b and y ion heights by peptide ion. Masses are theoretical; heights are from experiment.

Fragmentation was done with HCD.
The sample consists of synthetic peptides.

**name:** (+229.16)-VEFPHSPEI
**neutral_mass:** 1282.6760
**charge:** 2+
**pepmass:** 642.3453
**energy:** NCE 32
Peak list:
132.102 = 4% = y1
261.145 = 6% = y2
329.239 = 8% = b1
358.197 = 100% = y3
420.234 = 57% = b5 2+
445.229 = 29% = y4
458.281 = 24% = b2
463.750 = 65% = b6 2+
512.277 = 10% = b7 2+
576.798 = 45% = b8 2+
605.350 = 86% = b3
702.402 = 14% = b4
839.461 = 63% = b5
926.493 = 65% = b6
$$$$

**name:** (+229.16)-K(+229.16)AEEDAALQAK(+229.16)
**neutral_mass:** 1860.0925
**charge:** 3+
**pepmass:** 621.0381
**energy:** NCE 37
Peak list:
294.218 = 4% = b1 2+
376.276 = 40% = y1
394.258 = 9% = b3 2+
447.313 = 40% = y2
458.779 = 9% = b4 2+
516.292 = 100% = b5 2+
551.811 = 43% = b6 2+
575.371 = 36% = y3
587.329 = 70% = b7 2+
587.428 = 7% = b1
643.871 = 15% = b8 2+
688.456 = 15% = y4
707.901 = 9% = b9 2+
759.493 = 8% = y5
830.530 = 13% = y6
1031.577 = 10% = b5
1074.599 = 4% = y8
1102.615 = 7% = b6
1173.652 = 14% = b7
$$$$

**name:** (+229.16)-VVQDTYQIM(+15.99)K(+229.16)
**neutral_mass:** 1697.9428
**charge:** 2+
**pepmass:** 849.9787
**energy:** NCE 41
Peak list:
329.239 = 100% = b1
376.276 = 39% = y1
428.307 = 48% = b2
523.311 = 4% = y2
556.366 = 23% = b3
671.393 = 70% = b4
772.440 = 30% = b5
935.504 = 23% = b6
1063.562 = 33% = b7
1176.646 = 9% = b8
1271.650 = 1% = y8
$$$$

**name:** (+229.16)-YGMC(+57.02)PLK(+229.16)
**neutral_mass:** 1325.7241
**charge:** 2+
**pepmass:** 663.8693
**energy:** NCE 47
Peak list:
376.276 = 95% = y1
393.234 = 59% = b1
450.255 = 100% = b2
489.360 = 17% = y2
581.295 = 52% = b3
586.413 = 60% = y3
741.326 = 25% = b4
746.443 = 12% = y4
877.484 = 2% = y5
934.505 = 4% = y6
951.463 = 2% = b6
$$$$

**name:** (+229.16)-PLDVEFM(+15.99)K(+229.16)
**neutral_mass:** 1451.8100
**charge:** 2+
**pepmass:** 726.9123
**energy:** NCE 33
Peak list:
327.223 = 1% = b1
376.276 = 22% = y1
440.307 = 21% = b2
523.311 = 4% = y2
555.334 = 100% = b3
654.402 = 18% = b4
670.380 = 8% = y3
783.445 = 27% = b5
799.422 = 6% = y4
898.491 = 16% = y5
930.513 = 8% = b6
1013.518 = 7% = y6
$$$$

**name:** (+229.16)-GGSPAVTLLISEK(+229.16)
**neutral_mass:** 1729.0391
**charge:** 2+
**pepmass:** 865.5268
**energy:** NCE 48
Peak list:
287.192 = 32% = b1
344.213 = 52% = b2
376.276 = 44% = y1
431.245 = 100% = b3
466.305 = 23% = y6 2+
505.318 = 13% = y2
528.298 = 6% = b4
592.350 = 30% = y3
599.335 = 99% = b5
698.403 = 48% = b6
705.434 = 13% = y4
799.451 = 46% = b7
818.518 = 5% = y5
912.535 = 19% = b8
931.603 = 2% = y6
1025.619 = 9% = b9
1032.650 = 2% = y7
$$$$

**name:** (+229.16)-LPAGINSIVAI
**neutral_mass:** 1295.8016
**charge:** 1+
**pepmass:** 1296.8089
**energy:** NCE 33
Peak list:
343.254 = 100% = b1
440.307 = 9% = b2
511.344 = 24% = b3
568.366 = 38% = b4
681.450 = 42% = b5
795.493 = 37% = b6
882.525 = 69% = b7
954.562 = 21% = y10
995.609 = 70% = b8
1094.677 = 60% = b9
1165.714 = 32% = b10
$$$$

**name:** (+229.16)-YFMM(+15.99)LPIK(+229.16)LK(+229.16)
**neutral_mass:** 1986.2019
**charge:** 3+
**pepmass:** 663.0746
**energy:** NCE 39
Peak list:
376.276 = 59% = y1
393.234 = 55% = b1
423.812 = 20% = y3 2+
489.360 = 42% = y2
528.881 = 100% = y5 2+
540.302 = 40% = b2
585.423 = 29% = y6 2+
658.941 = 5% = y7 2+
671.342 = 41% = b3
724.461 = 5% = y8 2+
749.932 = 7% = b8 2+
797.995 = 14% = y9 2+
806.474 = 6% = b9 2+
818.378 = 16% = b4
846.618 = 16% = y3
931.462 = 9% = b5
959.702 = 5% = y4
1056.755 = 38% = y5
1169.839 = 4% = y6
$$$$